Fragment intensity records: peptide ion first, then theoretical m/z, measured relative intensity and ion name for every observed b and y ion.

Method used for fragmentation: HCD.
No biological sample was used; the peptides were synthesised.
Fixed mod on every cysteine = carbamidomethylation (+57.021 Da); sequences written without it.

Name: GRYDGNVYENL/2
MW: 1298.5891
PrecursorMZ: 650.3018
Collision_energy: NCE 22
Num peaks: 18
132.102 8 y1
214.130 2 b2
246.145 68 y2
375.187 20 y3
377.193 2 b3
381.680 6 b7++
463.212 18 b8++
492.220 5 b4
527.733 31 b9++
538.251 27 y4
549.242 2 b5
584.755 33 b10++
637.319 3 y5
663.284 14 b6
762.353 100 b7
925.416 61 b8
1054.459 81 b9
1168.502 14 b10

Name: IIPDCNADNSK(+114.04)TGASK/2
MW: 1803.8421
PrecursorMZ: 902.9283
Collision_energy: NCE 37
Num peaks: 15
147.113 29 y1
234.145 57 y2
305.182 14 y3
362.203 67 y4
463.251 100 y5
705.389 40 y6
789.844 28 y14++
792.421 41 y7
906.464 50 y8
1021.491 59 y9
1092.528 53 y10
1206.571 29 y11
1366.602 14 y12
1481.629 20 y13
1578.681 17 y14

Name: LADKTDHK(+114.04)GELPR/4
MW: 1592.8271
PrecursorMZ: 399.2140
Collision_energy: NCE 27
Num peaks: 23
136.589 2 y2++
175.119 5 y1
185.128 8 b2
272.172 31 y2
300.155 1 b3
385.256 10 y3
391.196 1 b7++
407.233 9 y6++
432.234 19 y10+++
470.576 31 y11+++
475.762 12 y7++
494.255 100 y12+++
512.265 1 b8++
514.298 6 y4
533.275 5 y8++
571.320 38 y5
583.799 24 y9++
605.297 4 b10++
644.325 3 b6
647.847 11 y10++
705.360 6 y11++
781.384 1 b7
813.458 5 y6

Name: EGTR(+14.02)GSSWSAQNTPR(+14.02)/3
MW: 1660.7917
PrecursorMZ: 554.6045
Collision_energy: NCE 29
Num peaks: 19
189.135 11 y1
286.187 29 y2
315.172 10 y5++
350.690 2 y6++
387.235 22 y3
438.204 7 b8++
481.720 11 b9++
501.278 100 y4
517.239 3 b10++
581.268 4 b11++
602.289 8 b6
629.337 92 y5
689.321 30 b7
700.374 57 y6
787.406 46 y7
875.401 34 b8
962.433 32 b9
1033.470 26 b10
1161.528 2 b11

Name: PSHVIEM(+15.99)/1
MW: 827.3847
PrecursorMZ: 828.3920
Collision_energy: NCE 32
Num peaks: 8
166.053 5 y1
295.096 5 y2
322.151 82 b3
421.219 100 b4
507.248 3 y4
534.303 38 b5
644.307 11 y5
663.346 23 b6

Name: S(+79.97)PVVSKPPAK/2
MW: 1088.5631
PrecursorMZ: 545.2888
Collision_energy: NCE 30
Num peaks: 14
147.113 7 y1
218.150 2 y2
265.058 3 b2
315.203 5 y3
363.729 3 y7++
364.127 21 b3
412.255 31 y4
413.263 8 y8++
461.790 27 y9++
463.195 3 b4
540.350 5 y5
627.382 42 y6
726.451 100 y7
825.519 13 y8

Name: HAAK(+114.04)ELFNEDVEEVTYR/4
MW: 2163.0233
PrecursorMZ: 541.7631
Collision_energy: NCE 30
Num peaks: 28
175.119 17 y1
209.103 10 b2
220.119 6 y3++
269.653 6 y4++
280.140 7 b3
338.182 30 y2
382.706 4 b6++
439.230 100 y3
456.240 6 b7++
505.743 2 y8++
513.262 11 b8++
522.278 6 b4
538.298 61 y4
577.783 12 b9++
627.286 8 y10++
635.297 69 b10++
651.321 10 b5
667.341 64 y5
676.329 10 y16+++
684.831 16 b11++
749.352 9 b12++
764.405 14 b6
796.384 20 y6
813.873 2 b13++
911.473 16 b7
1025.516 3 b8
1154.559 3 b9
1269.586 5 b10